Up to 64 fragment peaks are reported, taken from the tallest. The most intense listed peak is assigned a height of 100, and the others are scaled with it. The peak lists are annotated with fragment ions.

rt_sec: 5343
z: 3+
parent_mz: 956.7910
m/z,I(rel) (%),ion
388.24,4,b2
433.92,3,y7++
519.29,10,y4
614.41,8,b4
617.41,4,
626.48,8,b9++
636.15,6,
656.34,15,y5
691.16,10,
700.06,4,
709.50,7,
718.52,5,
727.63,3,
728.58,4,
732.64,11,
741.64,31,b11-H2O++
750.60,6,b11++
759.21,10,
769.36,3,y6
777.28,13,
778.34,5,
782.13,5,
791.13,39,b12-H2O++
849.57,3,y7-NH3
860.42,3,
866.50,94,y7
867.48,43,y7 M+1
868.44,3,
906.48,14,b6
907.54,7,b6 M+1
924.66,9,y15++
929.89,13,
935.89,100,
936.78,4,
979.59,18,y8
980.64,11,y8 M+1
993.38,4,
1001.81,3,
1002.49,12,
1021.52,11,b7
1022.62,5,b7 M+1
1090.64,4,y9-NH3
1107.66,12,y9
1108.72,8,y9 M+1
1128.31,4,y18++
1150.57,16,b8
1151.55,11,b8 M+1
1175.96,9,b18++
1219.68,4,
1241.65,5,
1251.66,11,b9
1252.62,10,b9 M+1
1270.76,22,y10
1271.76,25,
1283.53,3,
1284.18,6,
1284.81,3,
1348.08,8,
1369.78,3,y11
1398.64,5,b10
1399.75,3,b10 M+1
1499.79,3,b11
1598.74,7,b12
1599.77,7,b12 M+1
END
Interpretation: (+229.16)-SAPEYEDETM(+15.99)TVYQIPIHSEQR, probability 99%
Modifications: a TMT 6/10/11-plex tag on the N-terminus and oxidation on M10
Formula: C121[13C]4H191N30[15N]O44S
Precursor error: +0.9 ppm
Intensity explained: 63%
Bonds covered: 15 of 21
Species: Homo sapiens
Precursor neutral mass: 2867.351 Da
Termini: one end was not made by the enzyme
Residues whose order the peaks leave open: S1-A2, P3-E4, Y5-E6, S19-R22

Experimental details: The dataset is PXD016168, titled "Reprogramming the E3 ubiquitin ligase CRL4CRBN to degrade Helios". This sample is of Homo sapiens origin. Sample details: run type: fraction series; strain: Jurkat; material: cells; health: T-cell acute lymphoblastic leukemia cell line; time: 4 hours; tmt channels: vehicle (DMSO) x3, ALV1 1 µM, ALV2 1 µM; fraction: 12. The protein sample was treated with trypsin for digestion. Instrument: Orbitrap Fusion Lumos (fragmentation by CID). Fragments were measured at unit resolution, so match them within 0.5 m/z.